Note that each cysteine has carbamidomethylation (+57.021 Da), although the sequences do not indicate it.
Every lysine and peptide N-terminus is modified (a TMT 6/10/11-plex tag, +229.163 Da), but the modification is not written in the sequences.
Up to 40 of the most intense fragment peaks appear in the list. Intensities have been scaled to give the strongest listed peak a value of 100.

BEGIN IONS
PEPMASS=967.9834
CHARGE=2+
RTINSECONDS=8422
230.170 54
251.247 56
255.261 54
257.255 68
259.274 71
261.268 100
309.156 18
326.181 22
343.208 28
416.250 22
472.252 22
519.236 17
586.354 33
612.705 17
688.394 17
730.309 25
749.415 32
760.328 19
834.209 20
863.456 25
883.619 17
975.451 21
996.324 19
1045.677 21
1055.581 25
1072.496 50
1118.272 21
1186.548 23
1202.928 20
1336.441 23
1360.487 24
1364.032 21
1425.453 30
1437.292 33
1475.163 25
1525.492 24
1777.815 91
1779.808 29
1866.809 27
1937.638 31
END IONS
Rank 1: WGLYNPPNYEEPAR
Probability correct: 0.99
Monoisotopic mass: 1933.9526 Da | Mass error: -0.2 ppm | Share of listed intensity explained: 27% | Measured neutral mass: 1933.952 Da
Labelled peaks:
m/z 230.170: tag ion
m/z 309.156: internal-NPP
m/z 326.181: y3-NH3
m/z 343.208: y3
m/z 416.250: b1
m/z 472.252: y4
m/z 586.354: b3
m/z 749.415: b4
m/z 863.456: b5
m/z 975.451: y8
m/z 1072.496: y9
m/z 1186.548: y10

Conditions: The analysed material came from Mytilus galloprovincialis. The sample: run type: fraction series; material: gills; mixed conditions: control, solvent control (acetone) and TDCPP 10 µg/L at 7 and 28 days; extract: high pH reversed-phase peptide fraction; fraction: fraction 5. The peptides result from digestion with trypsin. The experiment used LTQ Orbitrap Elite as its mass spectrometer.